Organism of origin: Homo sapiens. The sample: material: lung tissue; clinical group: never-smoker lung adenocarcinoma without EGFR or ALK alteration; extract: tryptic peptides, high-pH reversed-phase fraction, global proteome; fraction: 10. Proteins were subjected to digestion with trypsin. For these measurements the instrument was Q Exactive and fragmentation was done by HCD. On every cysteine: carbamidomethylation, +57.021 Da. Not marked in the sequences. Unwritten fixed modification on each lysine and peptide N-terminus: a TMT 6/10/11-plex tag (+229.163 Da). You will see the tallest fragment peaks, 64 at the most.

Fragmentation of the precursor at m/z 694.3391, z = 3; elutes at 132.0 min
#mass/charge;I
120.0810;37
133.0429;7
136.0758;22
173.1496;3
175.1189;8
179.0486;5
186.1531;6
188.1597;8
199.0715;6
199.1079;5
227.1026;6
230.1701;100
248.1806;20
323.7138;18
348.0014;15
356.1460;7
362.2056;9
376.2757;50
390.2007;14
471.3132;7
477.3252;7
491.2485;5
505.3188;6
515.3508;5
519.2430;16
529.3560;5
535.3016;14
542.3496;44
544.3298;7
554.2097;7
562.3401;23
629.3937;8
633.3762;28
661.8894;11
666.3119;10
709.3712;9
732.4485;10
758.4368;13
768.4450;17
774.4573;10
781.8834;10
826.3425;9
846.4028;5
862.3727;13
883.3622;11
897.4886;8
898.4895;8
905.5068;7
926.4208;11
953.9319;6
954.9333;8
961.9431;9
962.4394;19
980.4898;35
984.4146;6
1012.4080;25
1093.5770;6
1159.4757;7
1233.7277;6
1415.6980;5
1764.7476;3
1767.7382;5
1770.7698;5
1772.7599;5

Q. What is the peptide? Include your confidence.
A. CEFCGEFFENRK
ID confidence: high
Not ruled out: nothing close

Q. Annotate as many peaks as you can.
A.
120.0810,imm F
133.0429,imm C(cam)
230.1701,tag ion
323.7138,y3++
362.2056,a1
376.2757,y1
390.2007,b1
491.2485,a2
515.3508,y2-NH3
519.2430,b2
535.3016,y6++
629.3937,y3-NH3
666.3119,b3
758.4368,y4-NH3
781.8834,y10++
826.3425,b4
846.4028,y11++
883.3622,b5
905.5068,y5-NH3
984.4146,a6
1012.4080,b6
1159.4757,b7
1415.6980,y9